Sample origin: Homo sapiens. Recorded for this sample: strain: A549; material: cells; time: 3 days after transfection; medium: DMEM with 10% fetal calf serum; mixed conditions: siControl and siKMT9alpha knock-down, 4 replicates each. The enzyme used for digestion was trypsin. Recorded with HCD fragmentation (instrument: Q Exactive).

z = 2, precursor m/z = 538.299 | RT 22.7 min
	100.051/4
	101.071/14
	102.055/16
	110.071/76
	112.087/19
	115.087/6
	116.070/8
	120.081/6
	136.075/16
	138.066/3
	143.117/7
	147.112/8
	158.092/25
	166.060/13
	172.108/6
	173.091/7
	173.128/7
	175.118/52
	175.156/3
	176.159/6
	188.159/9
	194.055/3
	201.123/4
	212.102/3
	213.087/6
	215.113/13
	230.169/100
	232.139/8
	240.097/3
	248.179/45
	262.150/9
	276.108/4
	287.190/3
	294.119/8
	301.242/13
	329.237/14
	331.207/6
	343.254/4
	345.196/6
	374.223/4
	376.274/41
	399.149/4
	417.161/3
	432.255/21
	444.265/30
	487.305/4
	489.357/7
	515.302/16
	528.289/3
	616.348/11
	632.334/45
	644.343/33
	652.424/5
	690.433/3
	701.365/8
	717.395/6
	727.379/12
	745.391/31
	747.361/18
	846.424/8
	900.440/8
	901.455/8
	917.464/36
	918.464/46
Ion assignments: {"175.12": "y1", "232.14": "y2", "331.21": "y3", "432.26": "y4", "632.33": "y6", "747.36": "y7", "329.24": "b1", "444.27": "b2", "515.30": "b3", "644.34": "b4", "745.39": "b5", "158.09": "y1-NH3", "215.11": "y2-NH3", "727.38": "b5-H2O", "301.24": "a1", "487.31": "a3", "616.35": "a4", "717.40": "a5", "417.16": "internal DAET", "102.06": "imm E", "112.09": "imm R-NH3", "230.17": "cleaved tag"}
Call: [TMT6plex]-VDAETVGR (0.99)
Chemical formula: C42[13C]4H79N12[15N]O16
Matched intensity: 51%
Bonds covered: 7 of 7
Protein: Uridine 5'-monophosphate synthase (UMPS, P11172)
Residues: 189-196
Organism: Homo sapiens